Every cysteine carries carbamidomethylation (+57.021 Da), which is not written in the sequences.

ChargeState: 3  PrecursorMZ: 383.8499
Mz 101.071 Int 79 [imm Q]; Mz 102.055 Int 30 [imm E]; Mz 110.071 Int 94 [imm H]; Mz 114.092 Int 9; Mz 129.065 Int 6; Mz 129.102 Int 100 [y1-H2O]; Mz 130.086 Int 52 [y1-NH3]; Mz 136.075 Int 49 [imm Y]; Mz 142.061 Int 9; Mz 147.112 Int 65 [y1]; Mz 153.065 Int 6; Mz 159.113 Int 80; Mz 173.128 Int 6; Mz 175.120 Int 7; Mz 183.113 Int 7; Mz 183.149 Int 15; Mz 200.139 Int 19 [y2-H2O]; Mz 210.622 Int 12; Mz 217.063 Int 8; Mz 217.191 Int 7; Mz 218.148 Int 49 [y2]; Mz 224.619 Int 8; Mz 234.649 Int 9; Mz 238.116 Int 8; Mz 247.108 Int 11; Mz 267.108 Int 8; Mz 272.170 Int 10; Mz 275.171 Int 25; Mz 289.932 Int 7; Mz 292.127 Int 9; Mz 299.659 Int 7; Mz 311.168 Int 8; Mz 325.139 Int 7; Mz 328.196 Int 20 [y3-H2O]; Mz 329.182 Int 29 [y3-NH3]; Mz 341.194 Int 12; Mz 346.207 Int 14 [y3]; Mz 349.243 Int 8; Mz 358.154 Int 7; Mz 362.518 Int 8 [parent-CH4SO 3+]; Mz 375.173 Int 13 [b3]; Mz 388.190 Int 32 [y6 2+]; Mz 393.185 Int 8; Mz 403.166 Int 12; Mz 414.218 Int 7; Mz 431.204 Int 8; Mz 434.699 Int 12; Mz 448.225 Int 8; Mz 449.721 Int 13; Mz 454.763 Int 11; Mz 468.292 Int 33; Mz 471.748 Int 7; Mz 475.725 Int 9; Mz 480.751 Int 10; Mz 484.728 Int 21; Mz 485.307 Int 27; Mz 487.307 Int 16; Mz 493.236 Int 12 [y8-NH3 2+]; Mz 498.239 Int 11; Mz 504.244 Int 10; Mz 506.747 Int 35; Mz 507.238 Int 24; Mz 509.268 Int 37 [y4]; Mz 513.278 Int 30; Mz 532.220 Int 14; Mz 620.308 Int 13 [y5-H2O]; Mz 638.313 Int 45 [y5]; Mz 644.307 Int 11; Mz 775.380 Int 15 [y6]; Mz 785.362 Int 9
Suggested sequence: M(+15.99)NIHEYQAK 90%; alternatively M(+15.99)NLHEYQAK 10%
These differ only by I and L, which have the same mass.
Modified residues: oxidation on M1 | Theoretical neutral mass: 1148.5284 Da | Matched intensity: 54% | Bonds covered: 6 of 8 | Precursor neutral mass: 1148.528 Da | Order not shown by the fragments: M1-I3

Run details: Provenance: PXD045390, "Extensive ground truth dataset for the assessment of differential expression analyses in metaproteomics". The proteins were cleaved with trypsin. Instrument: Orbitrap Exploris 480 (fragmentation by HCD).